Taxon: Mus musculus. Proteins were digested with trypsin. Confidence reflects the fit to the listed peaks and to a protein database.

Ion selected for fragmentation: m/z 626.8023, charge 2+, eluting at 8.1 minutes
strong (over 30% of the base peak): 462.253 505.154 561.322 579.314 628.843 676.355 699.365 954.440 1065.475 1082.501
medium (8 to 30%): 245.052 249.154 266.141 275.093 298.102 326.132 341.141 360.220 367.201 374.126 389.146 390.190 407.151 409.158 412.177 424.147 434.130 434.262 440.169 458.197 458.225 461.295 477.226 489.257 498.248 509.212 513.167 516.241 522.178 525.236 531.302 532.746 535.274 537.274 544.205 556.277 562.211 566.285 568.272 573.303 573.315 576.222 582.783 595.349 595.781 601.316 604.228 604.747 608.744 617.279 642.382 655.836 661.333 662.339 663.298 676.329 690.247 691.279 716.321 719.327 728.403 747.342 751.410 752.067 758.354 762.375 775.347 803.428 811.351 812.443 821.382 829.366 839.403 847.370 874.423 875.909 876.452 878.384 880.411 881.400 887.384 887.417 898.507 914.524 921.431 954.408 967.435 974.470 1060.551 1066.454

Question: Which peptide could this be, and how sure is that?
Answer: [+57.0215]-IQDYDVSLDK
Reliability: 90%

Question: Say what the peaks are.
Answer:
* 954.440 = y8
* 1082.501 = y9
* 1065.475 = y9-NH3
* 462.253 = y4
* 561.322 = y5
* 676.355 = y6
* 839.403 = y7
* 532.746 = y9-H2O++
* 878.384 = b7

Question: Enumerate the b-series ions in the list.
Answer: b7.

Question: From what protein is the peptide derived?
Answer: Ubiquitin carboxyl-terminal hydrolase 7 (Usp7, Q6A4J8), residues 747 to 756.